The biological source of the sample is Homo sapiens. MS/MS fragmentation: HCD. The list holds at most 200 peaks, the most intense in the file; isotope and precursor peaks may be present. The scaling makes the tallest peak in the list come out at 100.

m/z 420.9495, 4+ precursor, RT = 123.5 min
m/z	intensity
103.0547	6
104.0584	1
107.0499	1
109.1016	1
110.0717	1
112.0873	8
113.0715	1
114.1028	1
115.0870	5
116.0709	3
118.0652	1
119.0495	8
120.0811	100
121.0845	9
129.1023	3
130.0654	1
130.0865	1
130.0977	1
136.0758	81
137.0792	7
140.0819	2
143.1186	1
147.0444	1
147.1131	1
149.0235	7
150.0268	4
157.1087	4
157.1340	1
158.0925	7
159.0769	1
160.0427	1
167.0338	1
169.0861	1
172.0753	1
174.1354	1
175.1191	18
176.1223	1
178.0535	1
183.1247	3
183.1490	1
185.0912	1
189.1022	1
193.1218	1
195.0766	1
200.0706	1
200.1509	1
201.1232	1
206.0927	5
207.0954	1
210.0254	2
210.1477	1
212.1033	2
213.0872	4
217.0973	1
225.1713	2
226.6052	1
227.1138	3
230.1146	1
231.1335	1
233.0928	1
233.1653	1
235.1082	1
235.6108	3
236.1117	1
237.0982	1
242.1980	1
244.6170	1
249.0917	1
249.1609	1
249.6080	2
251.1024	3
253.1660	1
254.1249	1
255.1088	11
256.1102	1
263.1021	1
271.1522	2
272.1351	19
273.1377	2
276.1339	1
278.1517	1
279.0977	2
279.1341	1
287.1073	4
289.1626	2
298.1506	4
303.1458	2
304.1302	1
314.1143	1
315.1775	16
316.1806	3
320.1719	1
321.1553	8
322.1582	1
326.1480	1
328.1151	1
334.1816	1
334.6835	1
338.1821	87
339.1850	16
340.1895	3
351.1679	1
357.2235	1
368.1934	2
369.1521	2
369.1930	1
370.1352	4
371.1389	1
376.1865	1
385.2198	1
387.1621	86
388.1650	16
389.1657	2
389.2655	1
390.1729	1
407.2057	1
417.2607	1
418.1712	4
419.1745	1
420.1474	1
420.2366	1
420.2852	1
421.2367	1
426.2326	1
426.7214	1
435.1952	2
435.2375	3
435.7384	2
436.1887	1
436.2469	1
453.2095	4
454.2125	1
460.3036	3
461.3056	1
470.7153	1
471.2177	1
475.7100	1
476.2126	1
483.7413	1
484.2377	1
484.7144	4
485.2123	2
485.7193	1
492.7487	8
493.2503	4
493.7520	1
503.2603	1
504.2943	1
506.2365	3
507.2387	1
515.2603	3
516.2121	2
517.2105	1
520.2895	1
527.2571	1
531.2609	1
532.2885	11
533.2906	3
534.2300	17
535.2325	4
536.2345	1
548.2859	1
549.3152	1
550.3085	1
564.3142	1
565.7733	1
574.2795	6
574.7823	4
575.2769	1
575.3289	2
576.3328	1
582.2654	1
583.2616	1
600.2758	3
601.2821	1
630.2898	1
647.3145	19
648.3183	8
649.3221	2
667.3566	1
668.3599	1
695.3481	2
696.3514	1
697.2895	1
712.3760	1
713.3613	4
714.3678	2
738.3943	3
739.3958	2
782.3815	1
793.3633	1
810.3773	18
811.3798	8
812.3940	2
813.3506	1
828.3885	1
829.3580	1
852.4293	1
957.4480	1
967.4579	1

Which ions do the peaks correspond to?
mz,ion
175.1191,y1 +R
338.1821,y2 +Y
453.2095,y3 +D
600.2758,y4 +F
713.3613,y5 +L
435.2375,y6^2 +R
492.7487,y7^2 +D
574.2795,y8^2 +Y
272.1351,b2 +RD
387.1621,b3 +D
534.2300,b4 +F
697.2895,b5 +Y
484.7144,b7^2 +DR
157.1087,y1-18
158.0925,y1-17
320.1719,y2-18
321.1553,y2-17
435.1952,y3-18
582.2654,y4-18
695.3481,y5-18
852.4293,y6-17
426.2326,y6-18^2
426.7214,y6-17^2
967.4579,y7-17
483.7413,y7-18^2
484.2377,y7-17^2
254.1249,b2-18
255.1088,b2-17
369.1521,b3-18
370.1352,b3-17
475.7100,b7-18^2
506.2365,a4
235.1082,internal DF-28
251.1024,internal YD-28
263.1021,internal DF
279.0977,internal YD
376.1865,internal LFD
385.2198,internal DRL
417.2607,internal RLF
532.2885,internal DRLF
548.2859,internal YDRL
112.0873,Imm-R-17
120.0811,Imm-F
136.0758,Imm-Y
121.0845,Imm-F M+1
137.0792,Imm-Y M+1
176.1223,y1 M+1
256.1102,b2-17 M+1
273.1377,b2 M+1
322.1582,y2-17 M+1
339.1850,y2 M+1
340.1895,y2 M+2
371.1389,b3-17 M+1
388.1650,b3 M+1
389.1657,b3 M+2
390.1729,b3 M+3
435.7384,y6^2 M+1
454.2125,y3 M+1
476.2126,b7-18^2 M+1
485.2123,b7^2 M+1
493.2503,y7^2 M+1
493.7520,y7^2 M+2
507.2387,a4 M+1
533.2906,internal DRLF M+1
535.2325,b4 M+1
536.2345,b4 M+2
574.7823,y8^2 M+1
601.2821,y4 M+1
696.3514,y5-18 M+1
714.3678,y5 M+1

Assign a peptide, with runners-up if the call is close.
RDDFYDRLFDYR
Confidence: confident, 99%

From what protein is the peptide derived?
RNA-binding protein Raly (RALY, Q9UKM9), residues 120 to 131.